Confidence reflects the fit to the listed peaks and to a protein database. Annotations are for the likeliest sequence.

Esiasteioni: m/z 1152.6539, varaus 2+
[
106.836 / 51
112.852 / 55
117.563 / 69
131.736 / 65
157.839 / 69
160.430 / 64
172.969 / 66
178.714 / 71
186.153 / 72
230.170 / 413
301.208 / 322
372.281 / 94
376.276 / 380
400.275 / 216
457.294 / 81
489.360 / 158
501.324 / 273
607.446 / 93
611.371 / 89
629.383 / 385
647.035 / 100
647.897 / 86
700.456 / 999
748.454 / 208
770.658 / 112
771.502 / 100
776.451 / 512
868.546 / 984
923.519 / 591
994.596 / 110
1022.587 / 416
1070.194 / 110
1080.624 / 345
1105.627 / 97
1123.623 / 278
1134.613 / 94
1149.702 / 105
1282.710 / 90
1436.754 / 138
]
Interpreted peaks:
| m/z | ion |
|---|---|
| 230.170 | intact tag |
| 301.208 | b1 |
| 372.281 | a2 |
| 376.276 | y1 |
| 400.275 | b2 |
| 489.360 | y2 |
| 501.324 | b3 |
| 611.371 | b4-18 |
| 629.383 | b4 |
| 700.456 | y4 |
| 748.454 | a5 |
| 776.451 | b5 |
| 868.546 | y6 |
| 923.519 | b6 |
| 994.596 | a7 |
| 1022.587 | b7 |
| 1080.624 | y8 |
| 1105.627 | b8-18 |
| 1282.710 | y10 |
| 1436.754 | b11 |
Suggested sequence: [TMT6plex]-AVTQFFVTTPDPAPNLK[TMT6plex], confident, 99%
Modified residues: a TMT 6/10/11-plex tag on the N-terminus and a TMT 6/10/11-plex tag on K17
Elemental formula: C102[13C]8H172N22[15N]2O29

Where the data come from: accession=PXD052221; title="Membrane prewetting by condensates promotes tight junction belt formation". This sample is of Canis lupus familiaris origin. Experimental condition: strain: MDCK-II. Enzyme: trypsin. The instrument used was Orbitrap Fusion Lumos.